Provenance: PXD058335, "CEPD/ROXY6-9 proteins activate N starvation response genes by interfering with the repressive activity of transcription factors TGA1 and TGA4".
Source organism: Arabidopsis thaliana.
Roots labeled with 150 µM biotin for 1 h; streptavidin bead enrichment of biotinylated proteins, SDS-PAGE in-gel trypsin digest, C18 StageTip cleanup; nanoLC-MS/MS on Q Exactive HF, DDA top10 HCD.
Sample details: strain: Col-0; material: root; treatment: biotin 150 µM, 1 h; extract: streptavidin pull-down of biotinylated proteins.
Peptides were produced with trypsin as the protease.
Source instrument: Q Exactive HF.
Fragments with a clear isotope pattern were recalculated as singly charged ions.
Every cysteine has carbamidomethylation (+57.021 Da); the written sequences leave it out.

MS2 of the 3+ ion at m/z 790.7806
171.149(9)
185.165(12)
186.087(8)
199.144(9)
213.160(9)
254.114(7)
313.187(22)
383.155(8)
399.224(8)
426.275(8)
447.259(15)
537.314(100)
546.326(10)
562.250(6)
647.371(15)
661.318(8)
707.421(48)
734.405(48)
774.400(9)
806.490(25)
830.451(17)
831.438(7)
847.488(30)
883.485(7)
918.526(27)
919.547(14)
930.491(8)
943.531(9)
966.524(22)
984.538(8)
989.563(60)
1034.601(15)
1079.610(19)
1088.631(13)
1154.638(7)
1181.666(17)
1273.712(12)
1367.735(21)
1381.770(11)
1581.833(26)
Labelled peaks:
ion	m/z
y5	447.259
y6	546.326
y7	647.371
y8	734.405
y9	847.488
y10	918.526
y11	989.563
y12	1088.631
y14	1273.712
b2	199.144
b3	313.187
b4	426.275
b9	883.485
b10	984.538
b12	1154.638
b14	1381.770
b10-H2O	966.524
b11-H2O	1079.610
a2	171.149
int. GQ	186.087
Rank 1: VVNLGGETLTIGQVAAISTVGGSVK
Confidence in the match: confident
Mods: none
Formula: C103H180N28O35
Error: +1.4 ppm
Cleavages seen: 15 of 24
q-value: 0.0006
Precursor neutral mass: 2369.320 Da
Peptide ends: one end was not made by the enzyme